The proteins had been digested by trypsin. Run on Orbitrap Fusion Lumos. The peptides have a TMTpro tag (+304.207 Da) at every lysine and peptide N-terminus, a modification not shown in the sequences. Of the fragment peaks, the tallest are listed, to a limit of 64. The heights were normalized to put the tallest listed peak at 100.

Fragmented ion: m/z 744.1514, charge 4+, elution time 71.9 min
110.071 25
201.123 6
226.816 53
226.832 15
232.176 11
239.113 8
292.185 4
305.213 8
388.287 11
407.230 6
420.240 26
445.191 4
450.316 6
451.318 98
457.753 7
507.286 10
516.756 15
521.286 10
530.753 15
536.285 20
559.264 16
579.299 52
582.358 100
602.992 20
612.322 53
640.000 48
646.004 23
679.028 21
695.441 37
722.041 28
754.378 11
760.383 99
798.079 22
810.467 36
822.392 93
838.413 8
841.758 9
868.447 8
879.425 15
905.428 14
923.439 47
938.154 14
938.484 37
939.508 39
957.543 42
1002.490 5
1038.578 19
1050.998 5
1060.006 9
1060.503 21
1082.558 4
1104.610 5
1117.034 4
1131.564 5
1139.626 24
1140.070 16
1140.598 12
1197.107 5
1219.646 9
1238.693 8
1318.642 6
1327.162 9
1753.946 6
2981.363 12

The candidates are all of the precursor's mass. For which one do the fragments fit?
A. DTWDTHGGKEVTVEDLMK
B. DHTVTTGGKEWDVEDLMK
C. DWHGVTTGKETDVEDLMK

A, namely DTWDTHGGKEVTVEDLMK. Matches among the b and y ions: 28 for A, 15 for B and 15 for C.

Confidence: very high, 99%
Fragment assignments: 451.318 y1, 582.358 y2, 695.441 y3, 810.467 y4, 939.508 y5, 1038.578 y6, 1139.626 y7, 1238.693 y8, 957.543 y12^2, 420.240 b1, 521.286 b2, 822.392 b4, 923.439 b5, 1060.503 b6, 530.753 b6^2, 559.264 b7^2, 536.285 b9^3, 868.447 b10^2, 579.299 b10^3, 612.322 b11^3, 646.004 b12^3, 679.028 b13^3, 1082.558 b14^2, 722.041 b14^3, 1140.070 b15^2, 760.383 b15^3, 798.079 b16^3, 841.758 b17^3, 905.428 b5-H2O, 1131.564 b15-NH3^2, 201.123 internal-VT, 239.113 internal-TH, 445.191 internal-TVED, 110.071 imm(H), 305.213 cleaved tag